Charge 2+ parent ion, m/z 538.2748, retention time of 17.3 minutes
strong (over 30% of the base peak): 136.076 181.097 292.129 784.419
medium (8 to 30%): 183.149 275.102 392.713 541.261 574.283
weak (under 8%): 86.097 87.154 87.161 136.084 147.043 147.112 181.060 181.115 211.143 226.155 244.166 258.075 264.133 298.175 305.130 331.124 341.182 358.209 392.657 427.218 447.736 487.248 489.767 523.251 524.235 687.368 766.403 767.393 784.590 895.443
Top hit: YQPISENPK [0.99]
Modifications: none
Cleavages seen: 7 of 8
Protein: Multifunctional fusion protein (PSYICH_LOCUS15693, A0A9P0GGQ2)
Species: Psylliodes chrysocephalus
Observed mass: 1074.535 Da
Order not fixed by the main ion series: Y1-Q2
Fragment assignments:
136.076	immonium Y
784.419	y7
292.129	b2
392.713	y7++
275.102	b2-NH3
574.283	y5
183.149	internal PI-CO
541.261	internal PISEN
358.209	y3
687.368	y6
244.166	y2
211.143	internal PI
86.097	immonium L/I
447.736	y8-H2O++
264.133	a2
767.393	y7-NH3
427.218	internal PISE
341.182	y3-NH3
766.403	y7-H2O
895.443	y8-NH3
226.155	y2-H2O
487.248	y4
331.124	internal SEN
147.112	y1
298.175	internal PIS

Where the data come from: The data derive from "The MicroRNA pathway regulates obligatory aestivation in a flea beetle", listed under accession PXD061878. Source species: Psylliodes chrysocephalus. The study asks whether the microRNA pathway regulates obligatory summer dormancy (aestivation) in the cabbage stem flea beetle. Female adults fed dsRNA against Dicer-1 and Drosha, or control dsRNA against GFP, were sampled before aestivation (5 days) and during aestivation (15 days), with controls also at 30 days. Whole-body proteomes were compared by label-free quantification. Sample details: material: whole body, adult females (pool of 4). The digesting enzyme was trypsin. Acquired on Q Exactive with HCD.